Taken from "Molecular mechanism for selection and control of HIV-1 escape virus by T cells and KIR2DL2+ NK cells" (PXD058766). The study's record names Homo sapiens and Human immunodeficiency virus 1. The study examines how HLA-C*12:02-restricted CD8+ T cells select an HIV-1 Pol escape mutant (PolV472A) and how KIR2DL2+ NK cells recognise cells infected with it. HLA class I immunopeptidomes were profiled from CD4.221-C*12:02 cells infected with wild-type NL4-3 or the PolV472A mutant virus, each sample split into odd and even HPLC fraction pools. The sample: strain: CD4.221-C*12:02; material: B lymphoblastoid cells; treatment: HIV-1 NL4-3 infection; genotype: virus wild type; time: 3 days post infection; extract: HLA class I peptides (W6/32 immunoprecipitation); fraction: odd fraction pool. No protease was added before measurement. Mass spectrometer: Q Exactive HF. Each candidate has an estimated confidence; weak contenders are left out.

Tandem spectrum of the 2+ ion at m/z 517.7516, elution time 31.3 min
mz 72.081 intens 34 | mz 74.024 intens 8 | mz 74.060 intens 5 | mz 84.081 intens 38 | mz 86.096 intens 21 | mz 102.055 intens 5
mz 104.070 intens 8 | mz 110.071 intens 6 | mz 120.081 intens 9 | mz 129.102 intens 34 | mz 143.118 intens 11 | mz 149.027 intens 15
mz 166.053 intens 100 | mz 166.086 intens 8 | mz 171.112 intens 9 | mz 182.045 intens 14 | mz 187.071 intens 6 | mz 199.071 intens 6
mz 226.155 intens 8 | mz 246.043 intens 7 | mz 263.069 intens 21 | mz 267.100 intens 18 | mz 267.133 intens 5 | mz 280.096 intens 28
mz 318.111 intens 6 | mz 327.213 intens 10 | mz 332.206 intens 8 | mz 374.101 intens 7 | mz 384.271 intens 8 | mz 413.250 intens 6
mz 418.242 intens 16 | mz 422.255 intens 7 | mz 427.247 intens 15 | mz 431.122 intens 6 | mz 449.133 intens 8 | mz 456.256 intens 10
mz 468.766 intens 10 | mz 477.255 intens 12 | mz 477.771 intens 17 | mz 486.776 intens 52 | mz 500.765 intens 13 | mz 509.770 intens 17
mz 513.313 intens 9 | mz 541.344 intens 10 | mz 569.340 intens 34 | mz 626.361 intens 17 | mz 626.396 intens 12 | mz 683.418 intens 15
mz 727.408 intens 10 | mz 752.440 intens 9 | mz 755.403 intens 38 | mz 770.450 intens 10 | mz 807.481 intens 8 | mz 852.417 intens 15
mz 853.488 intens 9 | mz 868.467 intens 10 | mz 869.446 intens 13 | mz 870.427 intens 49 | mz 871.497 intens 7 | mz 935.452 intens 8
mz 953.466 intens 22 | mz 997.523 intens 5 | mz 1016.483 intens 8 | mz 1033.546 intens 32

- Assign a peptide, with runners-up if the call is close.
  VARELGENM(+15.99)
Estimated probability: 0.99

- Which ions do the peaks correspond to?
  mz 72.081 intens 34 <Imm-V> | mz 74.024 intens 8 <unknown> | mz 74.060 intens 5 <unknown> | mz 84.081 intens 38 <unknown> | mz 86.096 intens 21 <Imm-L/I> | mz 102.055 intens 5 <Imm-E>
mz 104.070 intens 8 <unknown> | mz 110.071 intens 6 <unknown> | mz 120.081 intens 9 <unknown> | mz 129.102 intens 34 <unknown> | mz 143.118 intens 11 <a2> | mz 149.027 intens 15 <unknown>
mz 166.053 intens 100 <y1> | mz 166.086 intens 8 <unknown> | mz 171.112 intens 9 <b2> | mz 182.045 intens 14 <unknown> | mz 187.071 intens 6 <unknown> | mz 199.071 intens 6 <unknown>
mz 226.155 intens 8 <unknown> | mz 246.043 intens 7 <unknown> | mz 263.069 intens 21 <y2-NH3> | mz 267.100 intens 18 <unknown> | mz 267.133 intens 5 <unknown> | mz 280.096 intens 28 <y2>
mz 318.111 intens 6 <unknown> | mz 327.213 intens 10 <b3> | mz 332.206 intens 8 <unknown> | mz 374.101 intens 7 <unknown> | mz 384.271 intens 8 <unknown> | mz 413.250 intens 6 <unknown>
mz 418.242 intens 16 <unknown> | mz 422.255 intens 7 <unknown> | mz 427.247 intens 15 <unknown> | mz 431.122 intens 6 <unknown> | mz 449.133 intens 8 <y4-NH3> | mz 456.256 intens 10 <b4>
mz 468.766 intens 10 <unknown> | mz 477.255 intens 12 <unknown> | mz 477.771 intens 17 <unknown> | mz 486.776 intens 52 <unknown> | mz 500.765 intens 13 <unknown> | mz 509.770 intens 17 <unknown>
mz 513.313 intens 9 <unknown> | mz 541.344 intens 10 <a5> | mz 569.340 intens 34 <b5> | mz 626.361 intens 17 <b6> | mz 626.396 intens 12 <unknown> | mz 683.418 intens 15 <unknown>
mz 727.408 intens 10 <a7> | mz 752.440 intens 9 <unknown> | mz 755.403 intens 38 <b7> | mz 770.450 intens 10 <unknown> | mz 807.481 intens 8 <unknown> | mz 852.417 intens 15 <b8-NH3>
mz 853.488 intens 9 <unknown> | mz 868.467 intens 10 <unknown> | mz 869.446 intens 13 <b8> | mz 870.427 intens 49 <unknown> | mz 871.497 intens 7 <unknown> | mz 935.452 intens 8 <unknown>
mz 953.466 intens 22 <unknown> | mz 997.523 intens 5 <unknown> | mz 1016.483 intens 8 <unknown> | mz 1033.546 intens 32 <unknown>

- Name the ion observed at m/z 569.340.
  The ion b5 gives the peak at m/z 569.340; it corresponds to the first 5 residues (VAREL), charge 1+.

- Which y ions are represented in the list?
  y1 and y2.